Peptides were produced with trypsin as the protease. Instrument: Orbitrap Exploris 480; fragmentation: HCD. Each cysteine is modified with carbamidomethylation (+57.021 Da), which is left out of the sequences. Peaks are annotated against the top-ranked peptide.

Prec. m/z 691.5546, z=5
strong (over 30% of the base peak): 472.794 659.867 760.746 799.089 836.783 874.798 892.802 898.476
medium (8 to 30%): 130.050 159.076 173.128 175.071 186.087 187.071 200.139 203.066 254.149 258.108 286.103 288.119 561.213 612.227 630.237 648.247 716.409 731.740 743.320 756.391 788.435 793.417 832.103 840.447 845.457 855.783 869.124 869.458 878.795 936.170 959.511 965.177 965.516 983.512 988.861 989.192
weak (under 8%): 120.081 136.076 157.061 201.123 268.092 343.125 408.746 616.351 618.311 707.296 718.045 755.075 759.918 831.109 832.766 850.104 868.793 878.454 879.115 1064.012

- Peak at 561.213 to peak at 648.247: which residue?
  It works out to 87.034, which fits serine (S) (residue mass 87.032).

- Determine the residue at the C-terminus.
  That is lysine (K).

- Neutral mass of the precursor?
  3452.737 Da = 5 × (m/z − 1.00728).

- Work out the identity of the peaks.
  472.79 y7++ | 616.35 y10++ +TAD | 659.87 y11++ +S | 716.41 y12++ +I | 759.92 y13++ +S | 788.44 y14++ +G | 845.46 y15++ +N | 731.74 y19+++ | 760.75 y20+++ +S | 799.09 y21+++ +D | 836.78 y22+++ +L | 874.80 y23+++ +N | 898.48 y24+++ +A | 936.17 y25+++ +I | 965.18 y26+++ +S | 988.86 y27+++ +A | 203.07 b2+ +DS | 561.21 b6+ | 648.25 b7+ +S | 286.10 b3-H2O+ | 343.13 b4-H2O+ | 630.24 b7-H2O+ | 743.32 b8-H2O+ | 175.07 a2+ | 159.08 internal-TG | 173.13 internal-SI-CO | 186.09 internal-AN | 187.07 internal-GE | 201.12 internal-SI | 258.11 internal-GEA | 288.12 internal-TGE | 136.08 imm(Y) | 965.52 y26+++ 13C | 989.19 y27+++ 13C

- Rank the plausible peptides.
    DSTGEASIANLDSLRYANGSISTADLRLRMQK, near certain, 99%

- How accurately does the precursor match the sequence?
  The computed m/z is 691.5536; the error is therefore +1.4 ppm.

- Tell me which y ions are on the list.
  y7, y10, y11, y12, y13, y14, y15, y19, y20, y21, y22, y23, y24, y25, y26 and y27.